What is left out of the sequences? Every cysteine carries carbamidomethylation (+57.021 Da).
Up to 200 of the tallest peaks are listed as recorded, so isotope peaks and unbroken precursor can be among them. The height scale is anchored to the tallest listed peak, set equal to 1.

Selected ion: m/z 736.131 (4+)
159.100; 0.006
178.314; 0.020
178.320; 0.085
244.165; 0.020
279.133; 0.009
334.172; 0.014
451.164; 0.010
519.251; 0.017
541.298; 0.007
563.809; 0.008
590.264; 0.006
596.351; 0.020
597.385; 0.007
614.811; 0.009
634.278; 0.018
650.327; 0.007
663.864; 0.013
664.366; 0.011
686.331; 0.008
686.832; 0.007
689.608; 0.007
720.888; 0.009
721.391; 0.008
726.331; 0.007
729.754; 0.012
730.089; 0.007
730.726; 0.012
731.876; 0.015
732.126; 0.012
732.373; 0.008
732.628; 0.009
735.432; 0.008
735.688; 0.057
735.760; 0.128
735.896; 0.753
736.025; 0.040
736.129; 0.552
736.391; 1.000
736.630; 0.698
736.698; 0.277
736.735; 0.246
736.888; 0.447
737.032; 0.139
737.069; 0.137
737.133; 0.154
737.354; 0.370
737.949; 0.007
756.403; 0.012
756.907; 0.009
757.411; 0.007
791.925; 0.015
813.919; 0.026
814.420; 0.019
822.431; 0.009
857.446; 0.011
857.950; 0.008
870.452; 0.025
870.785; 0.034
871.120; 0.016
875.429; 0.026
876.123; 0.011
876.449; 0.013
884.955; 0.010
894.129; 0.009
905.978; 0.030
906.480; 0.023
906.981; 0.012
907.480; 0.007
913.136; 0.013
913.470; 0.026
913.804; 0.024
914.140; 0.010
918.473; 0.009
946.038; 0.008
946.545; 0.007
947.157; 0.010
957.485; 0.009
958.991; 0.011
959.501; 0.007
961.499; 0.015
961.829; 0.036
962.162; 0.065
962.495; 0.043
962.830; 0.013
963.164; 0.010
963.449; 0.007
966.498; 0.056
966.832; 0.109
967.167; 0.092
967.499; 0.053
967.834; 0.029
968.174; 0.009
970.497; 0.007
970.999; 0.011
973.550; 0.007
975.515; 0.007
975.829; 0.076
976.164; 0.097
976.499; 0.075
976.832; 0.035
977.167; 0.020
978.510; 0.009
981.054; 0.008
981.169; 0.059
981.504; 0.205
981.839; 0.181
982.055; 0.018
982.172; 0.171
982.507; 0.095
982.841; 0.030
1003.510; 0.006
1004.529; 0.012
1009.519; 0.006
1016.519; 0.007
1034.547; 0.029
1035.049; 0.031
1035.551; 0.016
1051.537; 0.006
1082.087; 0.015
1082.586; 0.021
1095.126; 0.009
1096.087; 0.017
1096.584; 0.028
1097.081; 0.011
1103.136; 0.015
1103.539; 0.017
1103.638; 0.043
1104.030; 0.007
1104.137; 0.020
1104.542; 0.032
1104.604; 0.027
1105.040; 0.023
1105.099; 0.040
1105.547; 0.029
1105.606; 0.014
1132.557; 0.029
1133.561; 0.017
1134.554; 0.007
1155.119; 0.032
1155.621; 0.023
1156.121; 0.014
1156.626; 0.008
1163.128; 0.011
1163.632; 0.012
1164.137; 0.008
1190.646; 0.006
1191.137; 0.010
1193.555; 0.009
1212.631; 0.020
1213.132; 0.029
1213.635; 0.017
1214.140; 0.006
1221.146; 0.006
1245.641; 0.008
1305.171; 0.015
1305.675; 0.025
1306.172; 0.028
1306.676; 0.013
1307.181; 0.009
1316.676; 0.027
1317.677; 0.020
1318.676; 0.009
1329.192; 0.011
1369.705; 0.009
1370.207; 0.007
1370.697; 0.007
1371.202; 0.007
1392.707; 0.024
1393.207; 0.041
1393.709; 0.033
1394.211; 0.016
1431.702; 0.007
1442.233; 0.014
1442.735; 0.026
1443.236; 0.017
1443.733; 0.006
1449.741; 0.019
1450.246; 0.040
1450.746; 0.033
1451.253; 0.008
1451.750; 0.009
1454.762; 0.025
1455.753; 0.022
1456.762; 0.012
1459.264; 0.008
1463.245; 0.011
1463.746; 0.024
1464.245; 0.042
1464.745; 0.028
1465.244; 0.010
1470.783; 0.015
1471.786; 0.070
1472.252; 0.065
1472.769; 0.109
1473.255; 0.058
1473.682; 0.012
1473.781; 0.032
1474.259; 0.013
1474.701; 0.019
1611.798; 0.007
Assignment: STQQGDLQKELADANSLTIAAQTRPER, 99%
Elemental formula: C121H205N39O46
Calculated mass: 2940.4901 Da
Intensity explained: 18%
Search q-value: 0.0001
Precursor neutral mass: 2940.495 Da
Residues the ladder does not order: S1-T2, Q4-G5, L7-Q8, S16-L17, T18-A20, A21-T23, R24-E26
Peak assignments:
1163.128,y21++
918.473,y25+++
159.100,z1
541.298,z4
563.809,z10++
663.864,z12++
720.888,z13++
756.403,z14++
813.919,z15++
905.978,z17++
1034.547,z19++
1155.119,z21++
1212.631,z22++
1305.171,z24++
870.452,z24+++
913.136,z25+++
614.811,b11++
650.327,b12++
334.172,c3
519.251,c5
634.278,c6
1003.510,c9
1132.557,c10
1245.641,c11
1316.676,c12
1431.702,c13
1051.537,c20++
1392.707,c26++
731.876,precursor-NH3++++
736.129,precursor++++
981.169,precursor+++
664.366,z12++ M+1
721.391,z13++ M+1
732.126,precursor-NH3++++ M+1
732.373,precursor-NH3++++ M+2
732.628,precursor-NH3++++ M+3
756.907,z14++ M+1
757.411,z14++ M+2
814.420,z15++ M+1
870.785,z24+++ M+1
871.120,z24+++ M+2
906.480,z17++ M+1
906.981,z17++ M+2
907.480,z17++ M+3
913.470,z25+++ M+1
913.804,z25+++ M+2
914.140,z25+++ M+3
1035.049,z19++ M+1
1035.551,z19++ M+2
1133.561,c10 M+1
1155.621,z21++ M+1
1156.121,z21++ M+2
1156.626,z21++ M+3
1163.632,y21++ M+1
1164.137,y21++ M+2
1213.132,z22++ M+1
1213.635,z22++ M+2
1214.140,z22++ M+3
1305.675,z24++ M+1
1306.172,z24++ M+2
1306.676,z24++ M+3
1317.677,c12 M+1
1318.676,c12 M+2
1393.207,c26++ M+1
1393.709,c26++ M+2
1394.211,c26++ M+3

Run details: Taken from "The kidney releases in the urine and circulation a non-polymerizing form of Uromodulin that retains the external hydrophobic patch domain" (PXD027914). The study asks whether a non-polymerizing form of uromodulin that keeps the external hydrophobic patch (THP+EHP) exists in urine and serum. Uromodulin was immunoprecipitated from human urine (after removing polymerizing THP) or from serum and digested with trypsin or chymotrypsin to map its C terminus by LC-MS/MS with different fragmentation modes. The sample: organism: Homo sapiens; method: Orbitrap Fusion Lumos, trypsin digest, EThcD. The proteins had been digested by trypsin. The technique used to fragment the peptides was EThcD.